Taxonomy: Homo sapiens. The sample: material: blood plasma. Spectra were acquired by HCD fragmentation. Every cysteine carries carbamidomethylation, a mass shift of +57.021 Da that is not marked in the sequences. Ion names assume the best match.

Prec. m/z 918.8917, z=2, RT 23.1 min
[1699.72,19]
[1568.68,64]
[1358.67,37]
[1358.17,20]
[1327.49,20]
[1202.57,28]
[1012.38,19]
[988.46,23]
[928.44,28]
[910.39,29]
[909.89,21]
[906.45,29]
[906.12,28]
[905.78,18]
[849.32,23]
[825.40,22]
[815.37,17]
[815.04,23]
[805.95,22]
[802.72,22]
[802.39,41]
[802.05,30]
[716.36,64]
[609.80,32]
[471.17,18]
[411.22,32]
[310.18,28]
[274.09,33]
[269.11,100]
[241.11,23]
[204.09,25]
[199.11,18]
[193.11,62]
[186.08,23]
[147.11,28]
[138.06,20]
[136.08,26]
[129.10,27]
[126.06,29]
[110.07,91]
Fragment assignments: y1 = 147.11, y2 = 310.18, y3 = 411.22, y7 = 825.40, y8 = 988.46, y13 = 1568.68, y14 = 1699.72, b2 = 269.11, b4 = 471.17, b7 = 849.32, b8 = 1012.38, b11 = 1327.49, y1-18 = 129.10, a2 = 241.11, precursor-18^2+ = 909.89, precursor-17^2+ = 910.39, imm H = 110.07, imm Y = 136.08
Rank 1: HMSDSYQYGEEVTYK
Probability: 0.99
Mods: none
Formula: C80H113N19O29S
Precursor mass error: +0.9 ppm
Intensity explained: 49%
Bond coverage: 9 of 14
Protein: Complement factor H (CFH, P08603)
Location: 944-958
Organism: Homo sapiens
Measured neutral mass: 1835.769 Da